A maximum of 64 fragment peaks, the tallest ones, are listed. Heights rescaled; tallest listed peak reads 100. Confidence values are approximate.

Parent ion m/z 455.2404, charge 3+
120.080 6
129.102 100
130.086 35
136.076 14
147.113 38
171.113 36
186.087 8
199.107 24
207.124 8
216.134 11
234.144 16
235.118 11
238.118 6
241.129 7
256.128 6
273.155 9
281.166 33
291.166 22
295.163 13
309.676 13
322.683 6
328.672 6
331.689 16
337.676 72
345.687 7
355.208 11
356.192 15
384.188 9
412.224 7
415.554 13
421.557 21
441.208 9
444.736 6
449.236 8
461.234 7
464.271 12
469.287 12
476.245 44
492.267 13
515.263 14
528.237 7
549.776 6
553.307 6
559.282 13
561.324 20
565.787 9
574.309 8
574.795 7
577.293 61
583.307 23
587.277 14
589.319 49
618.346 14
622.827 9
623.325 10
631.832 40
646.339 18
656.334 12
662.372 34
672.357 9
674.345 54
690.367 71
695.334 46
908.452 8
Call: TPTRPHPTGQGSK, 0.99
PTMs: none | Formula: C57H94N20O19 | Precursor mass error: -0.8 ppm | Share of listed intensity explained: 75% | From protein: Sarcoplasmic/endoplasmic reticulum calcium ATPase 3 (ATP2A3, Q93084) | Residues: 499-511 | Neutral mass: 1362.699 Da | Residues the ladder does not order: T3-R4, G9-Q10
Peaks accounted for:
| m/z | ion |
|---|---|
| 147.113 | y1 +K |
| 234.144 | y2 +S |
| 291.166 | y3 +G |
| 476.245 | y5 +GQ |
| 577.293 | y6 +T |
| 674.345 | y7 +P |
| 337.676 | y7++ |
| 908.452 | y9 +PH |
| 583.307 | y11++ +TR |
| 631.832 | y12++ +P |
| 421.557 | y12+++ |
| 199.107 | b2 +TP |
| 553.307 | b5 +TRP |
| 690.367 | b6 +H |
| 345.687 | b6++ |
| 444.736 | b8++ +PT |
| 565.787 | b11++ +GQG |
| 129.102 | y1-H2O |
| 130.086 | y1-NH3 |
| 216.134 | y2-H2O |
| 273.155 | y3-H2O |
| 559.282 | y6-H2O |
| 656.334 | y7-H2O |
| 328.672 | y7-H2O++ |
| 574.795 | y11-NH3++ |
| 622.827 | y12-H2O++ |
| 623.325 | y12-NH3++ |
| 672.357 | b6-H2O |
| 171.113 | a2 |
| 662.372 | a6 |
| 449.236 | parent-H2O+++ |
| 186.087 | int. GQ |
| 207.124 | int. PH-CO |
| 235.118 | int. PH |
| 238.118 | int. PTG-H2O |
| 256.128 | int. PTG |
| 355.208 | int. PTR |
| 384.188 | int. PTGQ |
| 441.208 | int. PTGQG |
| 492.267 | int. TRPH |
| 528.237 | int. PTGQGS |
| 589.319 | int. PTRPH |

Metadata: This sample is of Homo sapiens origin. Sample conditions: clinical group: histologically normal; time: adult; material: CD8+ T cells; extract: basic reversed-phase peptide fractionation; method: basic reversed-phase fractionation, LTQ Orbitrap Elite; fraction: 13. Frag. method: HCD.